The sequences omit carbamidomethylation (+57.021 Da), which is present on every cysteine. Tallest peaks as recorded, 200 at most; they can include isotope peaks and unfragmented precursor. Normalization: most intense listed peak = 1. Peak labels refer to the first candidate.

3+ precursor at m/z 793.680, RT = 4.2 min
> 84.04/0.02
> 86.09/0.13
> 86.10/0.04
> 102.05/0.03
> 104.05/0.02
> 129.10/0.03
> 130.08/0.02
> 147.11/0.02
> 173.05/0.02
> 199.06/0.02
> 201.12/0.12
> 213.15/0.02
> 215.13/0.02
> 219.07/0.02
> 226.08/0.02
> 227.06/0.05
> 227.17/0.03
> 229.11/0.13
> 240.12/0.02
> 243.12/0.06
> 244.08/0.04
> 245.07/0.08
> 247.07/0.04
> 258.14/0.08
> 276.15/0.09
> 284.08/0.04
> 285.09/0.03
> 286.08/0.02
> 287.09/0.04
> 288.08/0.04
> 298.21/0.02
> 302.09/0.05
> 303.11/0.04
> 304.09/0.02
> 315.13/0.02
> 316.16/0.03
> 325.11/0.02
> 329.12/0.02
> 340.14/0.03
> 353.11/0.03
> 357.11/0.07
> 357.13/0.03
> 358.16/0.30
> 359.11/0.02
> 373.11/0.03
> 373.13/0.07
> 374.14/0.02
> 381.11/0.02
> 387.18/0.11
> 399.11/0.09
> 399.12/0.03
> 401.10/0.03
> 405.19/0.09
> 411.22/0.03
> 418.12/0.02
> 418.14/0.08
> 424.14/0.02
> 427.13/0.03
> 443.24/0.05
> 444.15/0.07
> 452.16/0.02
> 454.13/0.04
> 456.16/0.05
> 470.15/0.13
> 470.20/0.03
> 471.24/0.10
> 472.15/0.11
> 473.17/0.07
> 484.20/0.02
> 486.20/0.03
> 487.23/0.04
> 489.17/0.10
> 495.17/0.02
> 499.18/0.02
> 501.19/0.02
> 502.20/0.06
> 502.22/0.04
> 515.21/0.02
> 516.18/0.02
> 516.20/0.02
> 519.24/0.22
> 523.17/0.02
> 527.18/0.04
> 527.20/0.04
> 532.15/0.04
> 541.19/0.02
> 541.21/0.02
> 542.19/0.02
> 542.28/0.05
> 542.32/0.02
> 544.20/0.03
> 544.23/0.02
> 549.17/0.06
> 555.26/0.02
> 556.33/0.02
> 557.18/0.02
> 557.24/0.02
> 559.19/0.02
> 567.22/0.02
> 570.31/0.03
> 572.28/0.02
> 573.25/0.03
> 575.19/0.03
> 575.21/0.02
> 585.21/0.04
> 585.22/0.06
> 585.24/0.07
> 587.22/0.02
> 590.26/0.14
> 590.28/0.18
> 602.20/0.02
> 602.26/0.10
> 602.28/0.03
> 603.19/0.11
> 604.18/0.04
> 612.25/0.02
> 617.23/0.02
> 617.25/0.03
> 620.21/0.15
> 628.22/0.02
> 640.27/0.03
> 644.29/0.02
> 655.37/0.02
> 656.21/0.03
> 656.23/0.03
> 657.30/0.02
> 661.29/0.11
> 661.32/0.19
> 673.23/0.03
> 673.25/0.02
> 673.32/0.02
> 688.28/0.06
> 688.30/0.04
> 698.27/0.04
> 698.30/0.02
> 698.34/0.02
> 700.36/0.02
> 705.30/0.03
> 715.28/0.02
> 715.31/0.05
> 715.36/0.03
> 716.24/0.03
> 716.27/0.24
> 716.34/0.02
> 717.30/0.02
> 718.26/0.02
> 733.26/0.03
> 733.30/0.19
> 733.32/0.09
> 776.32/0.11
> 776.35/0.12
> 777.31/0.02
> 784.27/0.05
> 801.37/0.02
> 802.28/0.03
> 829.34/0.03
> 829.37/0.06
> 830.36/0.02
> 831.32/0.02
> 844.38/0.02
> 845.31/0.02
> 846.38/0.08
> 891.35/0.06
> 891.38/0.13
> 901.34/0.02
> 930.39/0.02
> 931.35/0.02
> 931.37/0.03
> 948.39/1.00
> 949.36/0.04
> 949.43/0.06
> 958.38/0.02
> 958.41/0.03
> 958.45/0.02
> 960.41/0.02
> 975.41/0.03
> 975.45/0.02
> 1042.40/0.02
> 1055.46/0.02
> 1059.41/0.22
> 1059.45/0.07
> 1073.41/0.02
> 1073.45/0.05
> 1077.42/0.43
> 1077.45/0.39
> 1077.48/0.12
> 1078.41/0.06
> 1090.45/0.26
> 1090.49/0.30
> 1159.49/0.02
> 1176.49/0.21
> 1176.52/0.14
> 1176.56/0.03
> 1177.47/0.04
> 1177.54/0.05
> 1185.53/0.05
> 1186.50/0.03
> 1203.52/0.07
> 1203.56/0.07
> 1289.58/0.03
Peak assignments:
84.04	imm. E-H2O
86.09	imm. L/I
104.05	imm. M
276.15	y2
286.08	b3-H2O
303.11	internal GNM
304.09	b3
373.13	internal NEE
374.14	internal NEE 13C
387.18	y3-H2O
401.10	b4-NH3
405.19	y3
418.14	b4
471.24	internal ILED
502.22	y4-NH3
519.24	y4
532.15	b5-NH3
549.17	b5
572.28	y5-H2O
573.25	y5-NH3
590.28	y5
602.20	b6-H2O
603.19	b6-NH3
620.21	b6
644.29	y6-NH3
661.32	y6
705.30	a7
715.28	b7-H2O
716.27	b7-NH3
733.30	b7
776.35	y7
829.37	b8-NH3
846.38	b8
891.38	y8
930.39	y9-H2O
931.37	y9-NH3
948.39	y9
958.41	b9-NH3
975.41	b9
1059.41	y10-H2O
1073.45	b10-NH3
1077.42	y10
1090.45	b10
1176.49	y11
1185.53	b11-H2O
1186.50	b11-NH3
1203.52	b11
1289.58	y12
Proposed peptides:
- MDGNMAILEDIVEGN(deam)DAANEEK	almost certain, 98%
Mods: deamidation on N15
Elemental formula: C96H155N25O41S2
Intensity explained: 44%
Bonds covered: 18 of 21
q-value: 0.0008
Measured neutral mass: 2378.018 Da
Residues the ladder does not order: M1-G3, E21-K22

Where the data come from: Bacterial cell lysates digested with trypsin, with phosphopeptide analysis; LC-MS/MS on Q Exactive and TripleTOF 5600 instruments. Recorded for this sample: organism: Helicobacter pylori. The peptides result from digestion with trypsin.